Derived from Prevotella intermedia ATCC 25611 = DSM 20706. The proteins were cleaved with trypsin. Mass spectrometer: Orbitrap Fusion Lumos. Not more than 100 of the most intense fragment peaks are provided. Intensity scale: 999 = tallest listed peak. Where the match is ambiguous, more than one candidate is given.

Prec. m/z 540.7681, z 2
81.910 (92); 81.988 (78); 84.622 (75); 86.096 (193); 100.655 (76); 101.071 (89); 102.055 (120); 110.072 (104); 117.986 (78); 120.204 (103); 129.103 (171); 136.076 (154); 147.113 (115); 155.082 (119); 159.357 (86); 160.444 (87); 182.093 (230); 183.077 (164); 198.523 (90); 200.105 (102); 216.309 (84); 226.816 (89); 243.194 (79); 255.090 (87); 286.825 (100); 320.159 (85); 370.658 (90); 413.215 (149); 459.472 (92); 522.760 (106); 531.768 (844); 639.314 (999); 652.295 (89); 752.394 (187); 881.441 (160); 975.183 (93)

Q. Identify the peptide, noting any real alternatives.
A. QAELPEHEK 99%

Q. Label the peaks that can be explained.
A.
imm. L/I	86.096
a1	101.071
imm. E	102.055
imm. H	110.072
y1-H2O	129.103
y1	147.113
b2-H2O	182.093
b2-NH3	183.077
b2	200.105
y5++	320.159
y3	413.215
precursor-H2O++	531.768
y5	639.314
y6	752.394
y7	881.441

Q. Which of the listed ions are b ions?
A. b2.

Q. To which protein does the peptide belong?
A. Nucleoside transporter/FeoB GTPase Gate domain-containing protein (PIOMA14_I_1606, A0A0S3UKT3), residues 215 to 223 (other genes whose proteins hold it: 7).

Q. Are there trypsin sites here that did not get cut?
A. No.

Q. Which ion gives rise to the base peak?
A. Ion: y5. m/z: 639.314. Corresponds to the last 5 residues (PEHEK), charge 1+.